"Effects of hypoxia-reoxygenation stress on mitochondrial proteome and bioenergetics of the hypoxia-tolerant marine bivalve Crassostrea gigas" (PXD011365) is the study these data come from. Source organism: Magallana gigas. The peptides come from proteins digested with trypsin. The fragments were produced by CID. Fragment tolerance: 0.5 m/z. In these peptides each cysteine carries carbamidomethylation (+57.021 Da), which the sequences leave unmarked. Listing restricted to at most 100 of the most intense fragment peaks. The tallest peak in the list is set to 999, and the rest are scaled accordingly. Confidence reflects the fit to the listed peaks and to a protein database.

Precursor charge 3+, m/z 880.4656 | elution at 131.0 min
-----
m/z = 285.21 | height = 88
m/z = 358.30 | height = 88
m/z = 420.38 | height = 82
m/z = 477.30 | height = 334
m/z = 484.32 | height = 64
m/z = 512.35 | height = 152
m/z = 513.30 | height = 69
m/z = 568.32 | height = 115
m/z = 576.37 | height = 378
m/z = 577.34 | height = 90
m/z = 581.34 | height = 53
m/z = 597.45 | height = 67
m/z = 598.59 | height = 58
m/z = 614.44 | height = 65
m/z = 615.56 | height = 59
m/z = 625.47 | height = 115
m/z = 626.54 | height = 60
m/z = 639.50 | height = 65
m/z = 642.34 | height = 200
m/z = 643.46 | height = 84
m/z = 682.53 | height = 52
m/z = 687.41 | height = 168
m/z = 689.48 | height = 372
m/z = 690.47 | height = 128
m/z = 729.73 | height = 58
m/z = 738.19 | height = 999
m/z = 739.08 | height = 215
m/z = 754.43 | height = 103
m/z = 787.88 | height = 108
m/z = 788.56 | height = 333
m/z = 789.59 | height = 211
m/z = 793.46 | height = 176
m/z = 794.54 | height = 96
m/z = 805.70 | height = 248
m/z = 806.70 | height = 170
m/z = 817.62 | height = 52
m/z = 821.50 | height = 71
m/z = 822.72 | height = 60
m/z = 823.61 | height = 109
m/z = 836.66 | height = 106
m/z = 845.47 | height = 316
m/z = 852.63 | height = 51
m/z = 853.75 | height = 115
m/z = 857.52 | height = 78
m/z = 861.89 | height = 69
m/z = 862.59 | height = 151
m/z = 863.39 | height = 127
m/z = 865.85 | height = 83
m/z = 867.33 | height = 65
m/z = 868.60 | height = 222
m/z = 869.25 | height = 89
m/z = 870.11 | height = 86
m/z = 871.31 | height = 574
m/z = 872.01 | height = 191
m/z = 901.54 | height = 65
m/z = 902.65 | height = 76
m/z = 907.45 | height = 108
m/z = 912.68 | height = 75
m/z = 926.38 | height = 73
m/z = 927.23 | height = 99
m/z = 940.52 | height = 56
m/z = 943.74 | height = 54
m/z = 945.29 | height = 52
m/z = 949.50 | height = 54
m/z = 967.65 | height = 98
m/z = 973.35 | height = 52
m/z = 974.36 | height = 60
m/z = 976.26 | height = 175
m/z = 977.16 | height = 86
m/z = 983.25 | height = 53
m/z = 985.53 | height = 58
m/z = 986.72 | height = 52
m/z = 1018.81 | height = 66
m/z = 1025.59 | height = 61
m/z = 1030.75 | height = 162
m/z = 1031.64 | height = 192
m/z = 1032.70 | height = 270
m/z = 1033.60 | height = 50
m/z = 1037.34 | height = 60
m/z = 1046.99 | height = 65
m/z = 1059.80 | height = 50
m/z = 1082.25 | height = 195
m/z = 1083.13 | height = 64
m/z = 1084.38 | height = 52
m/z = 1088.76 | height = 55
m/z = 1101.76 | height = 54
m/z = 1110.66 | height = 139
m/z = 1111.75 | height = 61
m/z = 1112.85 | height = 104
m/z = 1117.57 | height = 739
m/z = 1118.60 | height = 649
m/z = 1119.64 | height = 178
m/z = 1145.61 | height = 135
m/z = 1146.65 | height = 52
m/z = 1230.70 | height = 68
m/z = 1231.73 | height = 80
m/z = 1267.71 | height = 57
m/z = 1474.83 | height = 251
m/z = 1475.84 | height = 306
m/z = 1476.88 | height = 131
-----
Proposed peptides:
#1 (-17.03)-QVLEDADLKKEEIDEIVLVGGSTR (prob. 99%)
Modified residues: cyclisation to pyroglutamate on the N-terminus
Formula: C114H191N29O42
Calculated mass: 2638.3701 Da
Precursor mass error: +1.8 ppm
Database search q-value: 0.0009
Annotated peaks: y4+ = 420.38, y5+ = 477.30, b5+ = 568.32, y6+ = 576.37, y6+ isotope = 577.34, b6+ = 639.50, y7+ = 689.48, y7+ isotope = 690.47, b7+ = 754.43, y8+ = 788.56, y8+ isotope = 789.59, b14++ = 805.70, b8+ = 867.33, y9+ = 901.54, y17++ = 943.74, b17++ = 976.26, y10+ = 1030.75, b18++ = 1032.70, b19++ = 1082.25, b20++ = 1110.66, y11+ = 1145.61, y11+ isotope = 1146.65